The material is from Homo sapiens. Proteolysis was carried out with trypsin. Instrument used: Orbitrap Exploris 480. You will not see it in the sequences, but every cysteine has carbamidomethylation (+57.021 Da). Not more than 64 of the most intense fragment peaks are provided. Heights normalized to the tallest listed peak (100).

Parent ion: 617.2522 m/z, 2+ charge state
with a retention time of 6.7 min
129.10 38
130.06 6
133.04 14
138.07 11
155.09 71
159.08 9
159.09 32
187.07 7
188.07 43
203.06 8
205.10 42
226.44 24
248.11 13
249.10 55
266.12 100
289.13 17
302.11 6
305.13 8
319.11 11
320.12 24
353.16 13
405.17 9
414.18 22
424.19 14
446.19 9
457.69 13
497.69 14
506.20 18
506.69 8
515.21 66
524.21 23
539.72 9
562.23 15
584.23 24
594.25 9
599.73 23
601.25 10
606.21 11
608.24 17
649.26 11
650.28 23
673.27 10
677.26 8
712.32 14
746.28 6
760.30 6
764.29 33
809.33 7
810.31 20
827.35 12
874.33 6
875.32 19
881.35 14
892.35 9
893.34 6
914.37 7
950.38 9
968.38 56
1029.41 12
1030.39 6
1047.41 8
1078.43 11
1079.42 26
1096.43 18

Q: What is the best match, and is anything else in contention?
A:
* HQSACKDSDW, probability 0.99

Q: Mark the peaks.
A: 133.04 -> C(cam) immonium, 159.08 -> internal SA, 159.09 -> W immonium, 203.06 -> internal DS, 205.10 -> y1, 248.11 -> b2-H2O, 249.10 -> b2-NH3, 266.12 -> b2, 289.13 -> internal CK, 302.11 -> y2-H2O, 319.11 -> internal SAC, 320.12 -> y2, 353.16 -> b3, 405.17 -> b7-H2O^2, 414.18 -> b7^2, 424.19 -> b4, 446.19 -> internal KDSD, 457.69 -> b8^2, 506.20 -> b9-H2O^2, 506.69 -> b9-NH3^2, 515.21 -> b9^2, 539.72 -> y9-H2O^2, 584.23 -> b5, 608.24 -> parent-H2O^2, 650.28 -> y5, 712.32 -> b6, 809.33 -> b7-H2O, 810.31 -> y6, 827.35 -> b7, 881.35 -> y7, 968.38 -> y8, 1029.41 -> b9, 1078.43 -> y9-H2O, 1079.42 -> y9-NH3, 1096.43 -> y9

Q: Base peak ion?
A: That's b2 at m/z 266.12, in other words the first 2 residues (HQ), charge 1+.

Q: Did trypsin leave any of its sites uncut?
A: No cut occurred after K6, so the count is 1.

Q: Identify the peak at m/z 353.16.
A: Identity of m/z 353.16: b3 - the first 3 residues (HQS), charge 1+.

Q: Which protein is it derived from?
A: Fibrinogen alpha chain (FGA, P02671), residues 43 to 52.